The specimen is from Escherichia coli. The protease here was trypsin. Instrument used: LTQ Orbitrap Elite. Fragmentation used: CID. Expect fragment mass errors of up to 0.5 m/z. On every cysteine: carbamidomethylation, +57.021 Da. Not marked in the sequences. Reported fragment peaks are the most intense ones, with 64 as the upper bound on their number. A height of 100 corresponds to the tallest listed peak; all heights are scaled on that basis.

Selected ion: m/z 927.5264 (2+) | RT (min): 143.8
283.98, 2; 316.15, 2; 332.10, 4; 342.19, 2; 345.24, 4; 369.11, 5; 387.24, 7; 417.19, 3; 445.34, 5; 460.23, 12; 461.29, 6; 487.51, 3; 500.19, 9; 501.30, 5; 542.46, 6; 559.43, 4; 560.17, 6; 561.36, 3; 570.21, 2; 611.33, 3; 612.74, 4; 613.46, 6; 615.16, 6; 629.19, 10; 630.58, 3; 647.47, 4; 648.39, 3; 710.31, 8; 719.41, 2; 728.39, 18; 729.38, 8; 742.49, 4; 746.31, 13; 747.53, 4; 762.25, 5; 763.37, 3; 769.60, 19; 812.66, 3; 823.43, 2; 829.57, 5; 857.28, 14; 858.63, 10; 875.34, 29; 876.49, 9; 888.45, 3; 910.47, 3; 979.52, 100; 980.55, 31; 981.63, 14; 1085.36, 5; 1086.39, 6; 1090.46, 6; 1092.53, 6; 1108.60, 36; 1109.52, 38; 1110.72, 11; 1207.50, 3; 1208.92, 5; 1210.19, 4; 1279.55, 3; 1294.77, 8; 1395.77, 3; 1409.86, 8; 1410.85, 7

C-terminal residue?
K = lysine.

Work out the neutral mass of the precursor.
Using (m/z − 1.00728) × 2, the mass is 1853.038 Da.

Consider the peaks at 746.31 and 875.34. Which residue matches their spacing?
The residue mass of glutamate (E) is 129.04, which matches the gap of 129.03.

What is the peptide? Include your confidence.
- SMLLDSVEPLPLVDVVK | 99%

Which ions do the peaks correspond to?
345.24 = y3; 460.23 = y4; 559.43 = y5; 769.60 = y7; 979.52 = y9; 1108.60 = y10; 1294.77 = y12; 1409.86 = y13; 332.10 = b3; 445.34 = b4; 560.17 = b5; 746.31 = b7; 875.34 = b8; 1085.36 = b10; 629.19 = b6-H2O; 728.39 = b7-H2O; 857.28 = b8-H2O; 417.19 = a4; 561.36 = b5 iso1; 729.38 = b7-H2O iso1; 876.49 = b8 iso1; 980.55 = y9 iso1; 1410.85 = y13 iso1

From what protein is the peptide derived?
Fructose-1-phosphate phosphatase YqaB (yqaB, P77475), residues 81 to 97.

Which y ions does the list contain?
y3, y4, y5, y7, y9, y10, y12 and y13.

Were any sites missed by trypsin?
No missed sites.